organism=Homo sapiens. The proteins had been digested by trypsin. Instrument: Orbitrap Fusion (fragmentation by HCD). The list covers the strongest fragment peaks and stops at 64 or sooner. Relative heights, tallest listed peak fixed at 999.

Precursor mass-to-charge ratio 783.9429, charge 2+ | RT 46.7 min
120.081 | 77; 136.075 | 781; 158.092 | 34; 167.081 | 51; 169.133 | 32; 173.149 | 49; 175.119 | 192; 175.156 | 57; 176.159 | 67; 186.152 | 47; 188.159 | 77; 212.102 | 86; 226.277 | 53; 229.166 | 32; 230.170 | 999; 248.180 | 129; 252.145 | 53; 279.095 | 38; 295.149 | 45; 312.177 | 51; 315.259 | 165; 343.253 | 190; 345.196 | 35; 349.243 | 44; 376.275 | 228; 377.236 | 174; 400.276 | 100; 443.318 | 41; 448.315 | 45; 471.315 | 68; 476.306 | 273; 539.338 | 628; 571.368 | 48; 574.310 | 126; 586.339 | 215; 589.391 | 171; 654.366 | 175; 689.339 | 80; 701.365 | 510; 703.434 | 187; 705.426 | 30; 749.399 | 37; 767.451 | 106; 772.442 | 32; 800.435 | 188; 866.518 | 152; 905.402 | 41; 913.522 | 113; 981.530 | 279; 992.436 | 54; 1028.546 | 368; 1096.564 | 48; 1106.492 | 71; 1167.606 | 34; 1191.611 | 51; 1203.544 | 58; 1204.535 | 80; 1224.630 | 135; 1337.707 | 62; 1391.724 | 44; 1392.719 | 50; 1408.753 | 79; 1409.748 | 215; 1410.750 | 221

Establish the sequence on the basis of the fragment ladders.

The precursor at m/z 783.9429 with charge 2+ has a neutral mass of 1565.871 Da.

The y series goes from the C-terminus, and its starting value is water plus a proton (19.018):
y1 376.275: +357.257 = K(+229.16)
y2 539.338: +163.063 = Y
y3 654.366: +115.028 = D
y4 767.451: +113.085 = L/I
y5 866.518: +99.067 = V
y7 1096.564: +230.046 = possibly D + D
y8 1167.606: +71.042 = A
y9 1224.630: +57.024 = G
Between the last y ion and the whole peptide (MH+): 342.25 = L/I with the terminal +229.16

Series: b; read from: N-terminus; start: a proton (1.007):
b1 343.253: +342.246 = L/I with the terminal +229.16
b2 400.276: +57.023 = G
b3 471.315: +71.039 = A
b4 586.339: +115.024 = D
b5 701.365: +115.026 = D
b6 800.435: +99.070 = V
b7 913.522: +113.087 = L/I
b8 1028.546: +115.024 = D
b9 1191.611: +163.065 = Y
Gap from the last b ion to MH+ - H2O: 357.26 = K(+229.16)

It matches [+229.1629]-LGADDVIDYK[+229.1629], which is 1565.871 Da by calculation. Note that the steps do not separate L from I.

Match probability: 0.99
Peak annotations: 136.075 immonium Y, 230.170 intact tag, 279.095 int. DY, 315.259 a1, 343.253 b1, 376.275 y1, 400.276 b2, 443.318 a3, 471.315 b3, 539.338 y2, 586.339 b4, 654.366 y3, 701.365 b5, 767.451 y4, 772.442 a6, 800.435 b6, 866.518 y5, 913.522 b7, 1028.546 b8, 1096.564 y7, 1167.606 y8, 1191.611 b9, 1224.630 y9